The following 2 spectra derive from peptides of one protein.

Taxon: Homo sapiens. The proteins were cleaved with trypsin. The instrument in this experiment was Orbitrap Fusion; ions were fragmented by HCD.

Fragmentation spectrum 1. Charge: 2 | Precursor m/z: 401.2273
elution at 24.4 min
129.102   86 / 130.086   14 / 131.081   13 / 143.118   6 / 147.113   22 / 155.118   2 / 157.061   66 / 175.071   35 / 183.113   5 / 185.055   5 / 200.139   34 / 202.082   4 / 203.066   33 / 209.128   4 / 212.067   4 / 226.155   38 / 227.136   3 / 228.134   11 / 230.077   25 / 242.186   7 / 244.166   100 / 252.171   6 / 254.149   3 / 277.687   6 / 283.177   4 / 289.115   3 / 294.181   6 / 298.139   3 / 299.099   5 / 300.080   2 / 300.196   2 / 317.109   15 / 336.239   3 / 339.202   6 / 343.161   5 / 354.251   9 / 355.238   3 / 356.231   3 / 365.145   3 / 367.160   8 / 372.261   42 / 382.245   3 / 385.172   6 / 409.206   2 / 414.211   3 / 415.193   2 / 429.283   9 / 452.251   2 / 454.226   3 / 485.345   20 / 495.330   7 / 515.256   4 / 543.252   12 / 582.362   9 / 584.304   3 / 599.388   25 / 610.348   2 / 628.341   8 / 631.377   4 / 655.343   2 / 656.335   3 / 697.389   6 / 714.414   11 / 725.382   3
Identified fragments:
y1 147.11
y2 244.17
y3 372.26
y4 485.35
y5 599.39
y5^2+ 300.20
y6 714.41
b2 203.07
b3 317.11
b6 655.34
y1-18 129.10
y1-17 130.09
y2-18 226.16
y3-18 354.25
y3-17 355.24
y5-17 582.36
y6-17 697.39
b2-18 185.06
b3-18 299.10
b3-17 300.08
a2 175.07
a3 289.12
int(NI-28) 200.14
int(DN-28) 202.08
int(NI) 228.13
int(DN) 230.08
int(IK) 242.19
int(DNI) 343.16
int(NIK) 356.23
Ranked matches:
1) SDNIKPK (confident)

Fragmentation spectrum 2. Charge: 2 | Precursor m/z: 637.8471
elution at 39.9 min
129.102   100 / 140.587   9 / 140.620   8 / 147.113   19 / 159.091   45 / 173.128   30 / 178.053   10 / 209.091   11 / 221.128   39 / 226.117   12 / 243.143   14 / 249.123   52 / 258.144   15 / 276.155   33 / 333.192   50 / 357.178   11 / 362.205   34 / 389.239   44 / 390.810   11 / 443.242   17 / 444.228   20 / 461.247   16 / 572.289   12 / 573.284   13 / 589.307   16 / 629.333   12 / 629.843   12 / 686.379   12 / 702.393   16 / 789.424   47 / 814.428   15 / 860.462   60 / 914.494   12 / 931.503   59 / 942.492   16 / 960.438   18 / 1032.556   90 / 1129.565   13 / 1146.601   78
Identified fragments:
y1 147.11
y2 333.19
y3 461.25
y4 589.31
y5 702.39
y6 789.42
y7 860.46
y8 931.50
y9 1032.56
y10 1146.60
b2 243.14
b7 686.38
b8 814.43
b9 942.49
y1-18 129.10
y3-18 443.24
y3-17 444.23
y4-17 572.29
y10-17 1129.57
b2-17 226.12
p-17^2+ 629.33
W immonium 159.09
Ranked matches:
1) KNTAASLQQWK (confident)

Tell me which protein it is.
Survival motor neuron protein (SMN1, Q16637).

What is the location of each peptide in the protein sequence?
KNTAASLQQWK (83-93), SDNIKPK (180-186).

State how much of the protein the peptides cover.
Out of 294 residues, 18; that is 6%.